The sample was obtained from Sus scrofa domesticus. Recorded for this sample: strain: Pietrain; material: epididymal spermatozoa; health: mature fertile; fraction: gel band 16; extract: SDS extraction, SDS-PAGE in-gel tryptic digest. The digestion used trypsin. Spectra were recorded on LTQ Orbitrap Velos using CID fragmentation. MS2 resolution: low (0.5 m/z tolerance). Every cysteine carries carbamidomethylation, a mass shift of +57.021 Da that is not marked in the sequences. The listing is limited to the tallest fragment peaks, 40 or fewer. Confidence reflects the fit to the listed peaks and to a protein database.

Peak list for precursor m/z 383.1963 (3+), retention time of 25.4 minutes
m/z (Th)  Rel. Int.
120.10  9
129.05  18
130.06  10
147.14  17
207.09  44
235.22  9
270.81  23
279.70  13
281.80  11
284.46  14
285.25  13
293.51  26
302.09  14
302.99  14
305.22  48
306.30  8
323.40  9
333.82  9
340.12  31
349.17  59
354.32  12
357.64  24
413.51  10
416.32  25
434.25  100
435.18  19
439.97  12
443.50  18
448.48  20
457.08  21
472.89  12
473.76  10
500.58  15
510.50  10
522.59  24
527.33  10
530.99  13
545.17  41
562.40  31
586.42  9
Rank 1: SFHLTQESAK [0.99]
Modified residues: none | Calculated monoisotopic mass: 1146.5669 Da | Share of listed intensity explained: 40% | Cleavages seen: 6 of 9 | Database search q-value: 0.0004 | Protein match: Zona pellucida-binding protein 1 (ZPBP, Q29108) | Species: Sus scrofa | Precursor neutral mass: 1146.567 Da | Order taken from the database: H3-T5, S8-A9
Identified fragments: 120.10 is F immonium, 147.14 is y(1), 207.09 is a(2), 235.22 is b(2), 281.80 is y(5)++, 305.22 is y(3), 357.64 is b(6)++, 434.25 is y(4), 435.18 is y(4) isotope, 530.99 is y(9)++, 562.40 is y(5), 586.42 is b(5)